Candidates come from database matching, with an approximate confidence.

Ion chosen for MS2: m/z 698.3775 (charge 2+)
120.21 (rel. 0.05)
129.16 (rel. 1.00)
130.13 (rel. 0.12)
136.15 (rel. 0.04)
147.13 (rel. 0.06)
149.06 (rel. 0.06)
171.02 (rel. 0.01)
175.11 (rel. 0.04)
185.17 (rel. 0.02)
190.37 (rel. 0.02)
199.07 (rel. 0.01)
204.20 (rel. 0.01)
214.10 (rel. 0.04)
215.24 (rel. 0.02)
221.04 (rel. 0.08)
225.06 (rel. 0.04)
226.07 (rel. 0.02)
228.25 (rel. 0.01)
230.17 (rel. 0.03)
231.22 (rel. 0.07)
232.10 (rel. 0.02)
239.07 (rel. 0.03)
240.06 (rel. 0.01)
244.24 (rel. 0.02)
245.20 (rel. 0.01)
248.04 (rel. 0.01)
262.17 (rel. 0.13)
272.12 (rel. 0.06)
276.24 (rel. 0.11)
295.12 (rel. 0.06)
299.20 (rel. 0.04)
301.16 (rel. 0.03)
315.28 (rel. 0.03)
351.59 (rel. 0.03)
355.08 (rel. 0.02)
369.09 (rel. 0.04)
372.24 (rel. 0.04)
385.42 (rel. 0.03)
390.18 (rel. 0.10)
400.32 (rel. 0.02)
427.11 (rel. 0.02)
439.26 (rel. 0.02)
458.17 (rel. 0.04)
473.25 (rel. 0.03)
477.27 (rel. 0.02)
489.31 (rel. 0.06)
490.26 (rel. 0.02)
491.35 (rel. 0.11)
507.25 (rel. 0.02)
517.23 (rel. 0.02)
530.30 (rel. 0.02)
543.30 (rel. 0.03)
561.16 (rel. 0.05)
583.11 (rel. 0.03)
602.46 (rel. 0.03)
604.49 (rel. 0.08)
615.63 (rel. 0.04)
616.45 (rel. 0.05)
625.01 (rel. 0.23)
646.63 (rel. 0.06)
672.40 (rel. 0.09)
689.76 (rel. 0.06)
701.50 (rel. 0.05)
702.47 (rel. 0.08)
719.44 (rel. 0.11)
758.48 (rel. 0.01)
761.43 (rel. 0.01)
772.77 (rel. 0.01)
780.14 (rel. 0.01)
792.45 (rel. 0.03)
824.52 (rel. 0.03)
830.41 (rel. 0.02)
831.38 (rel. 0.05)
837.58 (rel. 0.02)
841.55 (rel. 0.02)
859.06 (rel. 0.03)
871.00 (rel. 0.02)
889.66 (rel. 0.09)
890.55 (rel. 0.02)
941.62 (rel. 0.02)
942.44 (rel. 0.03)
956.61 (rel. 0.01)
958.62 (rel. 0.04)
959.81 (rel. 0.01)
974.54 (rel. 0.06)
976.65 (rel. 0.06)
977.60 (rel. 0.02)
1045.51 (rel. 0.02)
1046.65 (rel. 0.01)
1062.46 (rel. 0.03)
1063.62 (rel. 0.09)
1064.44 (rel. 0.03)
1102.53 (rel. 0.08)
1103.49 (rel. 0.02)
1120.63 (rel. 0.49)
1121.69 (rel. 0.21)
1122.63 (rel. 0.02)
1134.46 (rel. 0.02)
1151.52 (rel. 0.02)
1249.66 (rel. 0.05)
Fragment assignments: 129.16 y1-18, 1120.63 y11, 625.01 y12^2, 1121.69 y11 isotope, 262.17 y2, 276.24 b2, 491.35 y4, 719.44 y6, 390.18 y3, 889.66 y8, 1063.62 y10, 1102.53 y11-18, 702.47 y6-17, 604.49 y5, 147.13 y1, 976.65 y9, 489.31 b5-18, 1249.66 b12, 701.50 y6-18, 372.24 y3-18, 958.62 y9-18, 473.25 y4-18, 792.45 b8, 315.28 b3-18, 1064.44 y10 isotope, 507.25 b5, 977.60 y9 isotope, 1103.49 y11-18 isotope, 890.55 y8 isotope, 959.81 y9-18 isotope
Peptide call: FKGSSGIDLTKDK [99%]
Monoisotopic mass: 1394.7405 Da
Bond coverage: 11 of 12
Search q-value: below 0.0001
Residues the ladder does not order: G6-I7

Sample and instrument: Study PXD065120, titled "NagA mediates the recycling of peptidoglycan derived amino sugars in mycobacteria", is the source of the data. The sample analysed here came from Mycolicibacterium smegmatis. Sample details: material: whole cells; medium: Middlebrook 7H9; time: mid-exponential phase (OD600 0.8); genotype: wild type. Digestion: trypsin. Spectra were acquired on Orbitrap Fusion. Fragment tolerance: 0.5 m/z.